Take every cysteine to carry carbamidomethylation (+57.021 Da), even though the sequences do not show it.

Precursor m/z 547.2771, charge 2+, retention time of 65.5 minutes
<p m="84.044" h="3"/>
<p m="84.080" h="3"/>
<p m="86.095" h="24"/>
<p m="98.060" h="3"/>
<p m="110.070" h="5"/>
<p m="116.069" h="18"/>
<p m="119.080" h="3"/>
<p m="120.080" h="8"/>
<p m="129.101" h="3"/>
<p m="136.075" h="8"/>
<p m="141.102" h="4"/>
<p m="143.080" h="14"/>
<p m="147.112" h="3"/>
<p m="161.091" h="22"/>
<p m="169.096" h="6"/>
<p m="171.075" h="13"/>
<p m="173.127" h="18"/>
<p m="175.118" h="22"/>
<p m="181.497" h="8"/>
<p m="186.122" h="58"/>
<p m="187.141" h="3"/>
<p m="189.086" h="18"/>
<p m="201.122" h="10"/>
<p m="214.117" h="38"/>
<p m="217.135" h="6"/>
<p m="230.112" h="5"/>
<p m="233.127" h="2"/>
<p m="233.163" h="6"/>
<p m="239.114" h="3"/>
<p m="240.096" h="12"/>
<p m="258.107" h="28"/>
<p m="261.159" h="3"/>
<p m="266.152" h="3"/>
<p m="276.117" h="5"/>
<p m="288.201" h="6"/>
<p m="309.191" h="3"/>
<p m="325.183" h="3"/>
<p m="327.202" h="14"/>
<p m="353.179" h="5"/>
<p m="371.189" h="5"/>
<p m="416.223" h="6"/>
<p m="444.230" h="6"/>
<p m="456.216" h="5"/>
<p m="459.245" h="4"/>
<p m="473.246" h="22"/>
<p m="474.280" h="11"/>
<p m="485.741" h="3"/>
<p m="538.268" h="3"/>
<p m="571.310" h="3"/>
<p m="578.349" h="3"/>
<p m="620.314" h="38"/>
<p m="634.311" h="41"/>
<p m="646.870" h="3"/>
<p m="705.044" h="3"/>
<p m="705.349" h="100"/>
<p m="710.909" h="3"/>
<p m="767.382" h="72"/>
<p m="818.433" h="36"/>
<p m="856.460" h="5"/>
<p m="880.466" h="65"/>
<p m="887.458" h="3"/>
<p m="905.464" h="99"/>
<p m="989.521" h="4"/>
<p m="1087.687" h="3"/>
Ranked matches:
1. STSLACWIR (99%)
Mass error: +0.9 ppm
Matched intensity: 49%
Protein: Endonuclease/exonuclease/phosphatase family protein (TGME49_293190, A0A125YFF2)
Residues: 389-397
Measured neutral mass: 1092.540 Da
Order not fixed by the main ion series: S1-T2
What each peak is: 86.095 immonium L/I | 161.091 a2 | 171.075 b2-H2O | 173.127 internal-SL-CO | 175.118 y1 | 189.086 b2 | 201.122 internal-SL | 258.107 b3-H2O | 276.117 b3 | 288.201 y2 | 353.179 y5(2+) | 371.189 b4-H2O | 444.230 y7-H2O(2+) | 474.280 y3 | 538.268 prec-H2O(2+) | 634.311 y4 | 705.349 y5 | 818.433 y6 | 887.458 y7-H2O | 905.464 y7

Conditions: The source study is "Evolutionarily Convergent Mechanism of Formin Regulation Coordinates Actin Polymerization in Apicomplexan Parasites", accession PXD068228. The biological material was derived from Toxoplasma gondii ME49. Proteolysis was carried out with trypsin. Acquired on Orbitrap Eclipse.